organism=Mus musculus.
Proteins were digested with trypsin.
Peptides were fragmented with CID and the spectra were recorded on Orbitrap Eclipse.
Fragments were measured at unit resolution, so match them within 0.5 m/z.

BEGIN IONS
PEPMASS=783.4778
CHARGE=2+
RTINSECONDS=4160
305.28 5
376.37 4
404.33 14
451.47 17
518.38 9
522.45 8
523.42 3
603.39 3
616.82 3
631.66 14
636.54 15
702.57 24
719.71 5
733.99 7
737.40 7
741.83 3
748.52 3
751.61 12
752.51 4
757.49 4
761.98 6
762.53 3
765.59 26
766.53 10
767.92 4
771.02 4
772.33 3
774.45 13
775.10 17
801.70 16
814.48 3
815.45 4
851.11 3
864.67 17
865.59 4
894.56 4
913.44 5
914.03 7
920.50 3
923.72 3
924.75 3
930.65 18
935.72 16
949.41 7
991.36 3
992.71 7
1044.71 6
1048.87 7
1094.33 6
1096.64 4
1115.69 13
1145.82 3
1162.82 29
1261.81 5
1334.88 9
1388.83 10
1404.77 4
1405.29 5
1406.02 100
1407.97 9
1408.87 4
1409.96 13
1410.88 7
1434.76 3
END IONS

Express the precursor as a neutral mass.
1564.941 Da, found by subtracting 1.00728 from the m/z and multiplying the difference by 2.

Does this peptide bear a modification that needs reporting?
Yes, as follows: a TMTpro tag on the N-terminus and a TMTpro tag on K9.

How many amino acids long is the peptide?
The peptide has 9 residues.

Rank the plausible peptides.
[TMTpro]-VNLAVENAK[TMTpro] (secure)

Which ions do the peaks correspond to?
1162.82 → y8
765.59 → y4
702.57 → b4
930.65 → b6
451.47 → y1
864.67 → y5
935.72 → y6
801.70 → b5
636.54 → y3
631.66 → b3
404.33 → b1
1115.69 → b8
774.45 → p-H2O^2
766.53 → y4 M+1
518.38 → b2
522.45 → y2
1048.87 → y7
1044.71 → b7
865.59 → y5 M+1
376.37 → a1
748.52 → y4-NH3
523.42 → y2 M+1
1145.82 → y8-NH3

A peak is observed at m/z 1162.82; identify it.
For m/z 1162.82, the assignment is y8: the last 8 residues (NLAVENAK), charge 1+.

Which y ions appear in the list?
y1, y2, y3, y4, y5, y6, y7 and y8.

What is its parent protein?
4-trimethylaminobutyraldehyde dehydrogenase (Aldh9a1, Q9JLJ2), residues 51 to 59.